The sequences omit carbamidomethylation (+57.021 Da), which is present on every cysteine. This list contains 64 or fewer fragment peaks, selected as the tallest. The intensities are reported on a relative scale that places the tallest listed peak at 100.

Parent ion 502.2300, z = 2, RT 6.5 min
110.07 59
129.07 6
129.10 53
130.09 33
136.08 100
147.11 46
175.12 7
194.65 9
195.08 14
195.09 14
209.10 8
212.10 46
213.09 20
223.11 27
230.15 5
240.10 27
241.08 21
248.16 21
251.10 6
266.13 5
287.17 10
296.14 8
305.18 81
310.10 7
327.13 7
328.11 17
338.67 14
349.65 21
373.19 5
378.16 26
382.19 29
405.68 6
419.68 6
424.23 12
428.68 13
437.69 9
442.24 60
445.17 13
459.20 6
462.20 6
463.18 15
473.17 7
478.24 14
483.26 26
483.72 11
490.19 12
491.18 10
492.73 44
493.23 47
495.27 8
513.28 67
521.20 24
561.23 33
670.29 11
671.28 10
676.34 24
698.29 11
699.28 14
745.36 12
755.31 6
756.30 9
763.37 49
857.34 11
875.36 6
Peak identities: y1+ +K (147.11), y2+ +T (248.16), y3+ +G (305.18), y4+ +H (442.24), y5+ +A (513.28), y6+ +Y (676.34), y6++ (338.67), y7+ +S (763.37), y7++ (382.19), b2+ +(pyro)-QE (241.08), b3+ +S (328.11), b4+ +Y (491.18), b6+ +AH (699.28), b7+ +G (756.30), b8+ +T (857.34), y1-H2O+ (129.10), y1-NH3+ (130.09), y2-H2O+ (230.15), y3-H2O+ (287.17), y4-H2O+ (424.23), y5-H2O+ (495.27), y7-H2O+ (745.36), y7-H2O++ (373.19), b3-H2O+ (310.10), b4-H2O+ (473.17), a2+ (213.09), a4+ (463.18), a6+ (671.28), p-H2O++ (493.23), internal-HG (195.09), internal-AH (209.10), internal-SY-CO (223.11), internal-SY (251.10), internal-AHG (266.13), internal-HGT (296.14), internal-SYAH (459.20), immonium H (110.07), immonium Y (136.08)
Assignment: (pyro)-QESYAHGTK
Conf.: very high
Could also be: none
PTMs: cyclisation to pyroglutamate on the N-terminus
Formula: C43H62N12O16
Intensity explained: 70%
Protein: Complement factor H (CFH, P08603)
Protein positions: 888-896

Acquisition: Species of origin: Homo sapiens. Experimental condition: material: blood plasma; clinical group: obesity; extract: undepleted plasma digest. Spectra were acquired by HCD fragmentation.